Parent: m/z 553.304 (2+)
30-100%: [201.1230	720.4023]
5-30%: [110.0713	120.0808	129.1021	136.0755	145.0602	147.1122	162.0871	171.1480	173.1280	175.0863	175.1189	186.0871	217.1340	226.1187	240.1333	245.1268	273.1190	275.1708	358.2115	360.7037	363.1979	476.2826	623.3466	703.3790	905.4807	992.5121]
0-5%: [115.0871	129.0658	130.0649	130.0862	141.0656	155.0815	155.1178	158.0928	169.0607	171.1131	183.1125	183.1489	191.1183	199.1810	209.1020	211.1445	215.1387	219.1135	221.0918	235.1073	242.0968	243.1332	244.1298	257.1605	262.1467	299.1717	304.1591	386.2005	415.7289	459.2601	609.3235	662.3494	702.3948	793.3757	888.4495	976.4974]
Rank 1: LSGQPFLTSR
Estimated confidence: very strong
Share of listed intensity explained: 66%
Cleavages seen: 8 of 9
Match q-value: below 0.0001
Neutral mass: 1104.593 Da
Stretches of unproven order: G3-Q4
Peaks accounted for:
175.1189 → y1
262.1467 → y2
363.1979 → y3
476.2826 → y4
623.3466 → y5
720.4023 → y6
360.7037 → y6++
905.4807 → y8
992.5121 → y9
201.1230 → b2
386.2005 → b4
158.0928 → y1-NH3
245.1268 → y2-NH3
459.2601 → y4-NH3
702.3948 → y6-H2O
703.3790 → y6-NH3
415.7289 → y7-H2O++
888.4495 → y8-NH3
183.1125 → b2-H2O
240.1333 → b3-H2O
173.1280 → a2
145.0602 → internal SG
186.0871 → internal GQ
215.1387 → internal LT
226.1187 → internal QP
273.1190 → internal SGQ
358.2115 → internal PFL
120.0808 → F immonium

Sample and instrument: Protease: trypsin. For these measurements the instrument was Q Exactive and fragmentation was done by HCD.